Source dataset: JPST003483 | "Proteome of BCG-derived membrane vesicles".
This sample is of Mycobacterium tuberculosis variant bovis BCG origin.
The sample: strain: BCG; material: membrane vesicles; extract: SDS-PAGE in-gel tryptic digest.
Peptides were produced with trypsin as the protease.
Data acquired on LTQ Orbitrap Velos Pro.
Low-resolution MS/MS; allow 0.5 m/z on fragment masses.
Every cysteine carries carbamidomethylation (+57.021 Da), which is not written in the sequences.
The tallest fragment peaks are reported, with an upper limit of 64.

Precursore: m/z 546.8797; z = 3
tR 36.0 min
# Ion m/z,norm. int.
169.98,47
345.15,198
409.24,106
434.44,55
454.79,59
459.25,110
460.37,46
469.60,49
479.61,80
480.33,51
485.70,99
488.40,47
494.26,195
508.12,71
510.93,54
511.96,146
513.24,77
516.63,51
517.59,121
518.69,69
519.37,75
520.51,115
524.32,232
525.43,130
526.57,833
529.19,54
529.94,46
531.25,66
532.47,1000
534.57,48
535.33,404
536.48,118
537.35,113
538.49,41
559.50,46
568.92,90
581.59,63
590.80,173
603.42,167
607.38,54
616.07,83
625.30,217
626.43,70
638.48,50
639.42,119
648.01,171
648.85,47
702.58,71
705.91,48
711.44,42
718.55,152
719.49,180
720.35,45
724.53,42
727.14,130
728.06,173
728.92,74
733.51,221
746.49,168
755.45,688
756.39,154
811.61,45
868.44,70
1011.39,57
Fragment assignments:
- 409.24: y3 +AYR
- 524.32: y4 +D
- 625.30: y5 +T
- 1011.39: y8 +E[+52.9115]GF
- 648.01: y10^2+ +PW
- 728.06: y11^2+ +C
- 345.15: b3 +AIC
- 616.07: b10^2+
- 626.43: y5 13C
Peptide candidates: {"AICPWEGFTDAYR with an iron(III) ion in place of three protons (+52.911 Da) (unlocalised)": "90%"}
Precursor neutral mass: 1637.617 Da